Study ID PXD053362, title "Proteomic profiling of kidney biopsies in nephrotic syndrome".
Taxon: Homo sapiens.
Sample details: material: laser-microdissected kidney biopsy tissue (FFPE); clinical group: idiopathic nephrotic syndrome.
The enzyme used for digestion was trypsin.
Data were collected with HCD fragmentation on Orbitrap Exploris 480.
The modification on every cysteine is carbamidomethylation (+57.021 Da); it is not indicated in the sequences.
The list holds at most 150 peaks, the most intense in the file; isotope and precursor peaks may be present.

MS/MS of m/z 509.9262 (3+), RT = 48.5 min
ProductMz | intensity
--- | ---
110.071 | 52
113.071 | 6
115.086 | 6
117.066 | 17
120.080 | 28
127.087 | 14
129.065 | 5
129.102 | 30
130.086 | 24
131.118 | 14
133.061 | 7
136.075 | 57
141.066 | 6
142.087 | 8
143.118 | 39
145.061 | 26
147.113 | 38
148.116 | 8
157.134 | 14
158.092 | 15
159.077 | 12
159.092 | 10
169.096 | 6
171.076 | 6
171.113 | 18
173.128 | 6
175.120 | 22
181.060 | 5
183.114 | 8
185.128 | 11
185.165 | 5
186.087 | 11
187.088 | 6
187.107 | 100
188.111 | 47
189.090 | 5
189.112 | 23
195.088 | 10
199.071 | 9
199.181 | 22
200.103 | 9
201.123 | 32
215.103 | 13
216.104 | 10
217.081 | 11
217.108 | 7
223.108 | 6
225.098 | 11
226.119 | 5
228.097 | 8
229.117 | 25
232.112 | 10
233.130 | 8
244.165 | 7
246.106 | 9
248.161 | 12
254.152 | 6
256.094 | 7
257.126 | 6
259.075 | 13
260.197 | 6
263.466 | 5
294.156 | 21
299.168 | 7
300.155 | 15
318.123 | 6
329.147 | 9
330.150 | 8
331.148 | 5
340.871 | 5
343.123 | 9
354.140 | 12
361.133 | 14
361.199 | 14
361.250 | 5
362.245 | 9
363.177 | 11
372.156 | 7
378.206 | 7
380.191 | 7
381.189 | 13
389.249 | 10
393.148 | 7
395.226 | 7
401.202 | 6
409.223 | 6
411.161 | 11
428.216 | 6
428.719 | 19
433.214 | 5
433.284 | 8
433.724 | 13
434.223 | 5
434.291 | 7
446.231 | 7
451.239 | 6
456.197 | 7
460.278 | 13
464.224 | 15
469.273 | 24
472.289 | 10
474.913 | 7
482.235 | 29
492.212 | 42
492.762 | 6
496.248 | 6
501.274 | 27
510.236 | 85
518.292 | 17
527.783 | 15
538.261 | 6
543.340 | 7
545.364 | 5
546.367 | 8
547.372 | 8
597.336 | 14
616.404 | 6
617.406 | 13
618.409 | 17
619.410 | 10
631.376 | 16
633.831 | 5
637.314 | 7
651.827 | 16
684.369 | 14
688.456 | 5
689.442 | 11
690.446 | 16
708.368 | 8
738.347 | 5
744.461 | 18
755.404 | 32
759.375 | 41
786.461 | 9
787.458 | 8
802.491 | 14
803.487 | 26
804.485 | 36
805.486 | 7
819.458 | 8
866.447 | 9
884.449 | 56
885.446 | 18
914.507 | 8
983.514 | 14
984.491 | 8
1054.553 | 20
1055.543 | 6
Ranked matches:
1. SGTDIAVEASHLAEK | 99%
Molecular formula: C64H106N18O25 | Intensity explained: 23% | Observed mass: 1526.757 Da | Stretches of unproven order: S1-G2, L12-E14
Peak identities:
ion	m/z
H immonium	110.071
a2	117.066
y1-H2O	129.102
y1-NH3	130.086
b2	145.061
y1	147.113
y1 isotope	148.116
b3-H2O	228.097
b3	246.106
y5^2+	299.168
int DIA	300.155
b4-H2O	343.123
b4	361.133
y7^2+	378.206
int TDIA	401.202
int ASHL	409.223
y8-H2O^2+	433.724
y8-H2O^2+ isotope	434.223
y4	460.278
y10^2+	527.783
y5	597.336
y6	684.369
y7	755.404
y8-H2O	866.447
y8	884.449
y8 isotope	885.446
y9	983.514
y10	1054.553